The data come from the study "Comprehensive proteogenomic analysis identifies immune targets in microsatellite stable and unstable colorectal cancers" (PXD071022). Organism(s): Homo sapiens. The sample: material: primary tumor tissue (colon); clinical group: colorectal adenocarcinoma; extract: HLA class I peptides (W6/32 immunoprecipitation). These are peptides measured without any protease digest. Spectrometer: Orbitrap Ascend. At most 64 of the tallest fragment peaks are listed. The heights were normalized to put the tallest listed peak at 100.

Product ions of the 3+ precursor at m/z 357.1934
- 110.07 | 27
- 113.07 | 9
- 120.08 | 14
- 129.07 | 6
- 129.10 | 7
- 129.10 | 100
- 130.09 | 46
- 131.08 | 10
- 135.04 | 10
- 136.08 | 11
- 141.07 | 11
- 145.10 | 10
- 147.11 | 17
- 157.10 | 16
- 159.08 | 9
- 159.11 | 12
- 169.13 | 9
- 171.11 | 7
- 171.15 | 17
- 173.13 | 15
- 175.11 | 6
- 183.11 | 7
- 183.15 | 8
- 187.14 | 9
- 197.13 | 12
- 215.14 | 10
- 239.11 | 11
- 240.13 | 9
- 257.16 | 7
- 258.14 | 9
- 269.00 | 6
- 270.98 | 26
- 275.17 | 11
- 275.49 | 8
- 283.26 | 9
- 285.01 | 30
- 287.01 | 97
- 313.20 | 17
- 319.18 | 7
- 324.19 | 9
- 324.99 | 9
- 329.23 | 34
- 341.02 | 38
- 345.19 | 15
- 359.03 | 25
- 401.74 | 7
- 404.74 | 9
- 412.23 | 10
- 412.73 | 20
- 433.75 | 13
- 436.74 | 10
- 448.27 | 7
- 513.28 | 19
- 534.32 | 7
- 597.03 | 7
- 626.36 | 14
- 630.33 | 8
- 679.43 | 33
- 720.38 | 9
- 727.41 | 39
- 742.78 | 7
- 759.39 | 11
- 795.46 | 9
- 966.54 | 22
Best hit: GTSPTITHQK 99%
Modifications: none
Molecular formula: C45H76N14O16
Monoisotopic mass: 1068.5564 Da
Error: +1.9 ppm
Share of listed intensity explained: 34%
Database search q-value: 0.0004
From protein: Insulin receptor substrate 1 (IRS1, P35568)
Species: Homo sapiens
Observed mass: 1068.558 Da
Stretches of unproven order: G1-T2
Annotation: y1-H2O at 129.10, y1-NH3 at 130.09, y6 at 727.41, H immonium at 110.07, y7^2 at 412.73, y4 at 513.28, y1 at 147.11, y5 at 626.36, b2-H2O at 141.07, y2 at 275.17, y3 at 412.23, a2 at 131.08, y2-NH3 at 258.14, b2 at 159.08, y7^3 at 275.49, y2-H2O at 257.16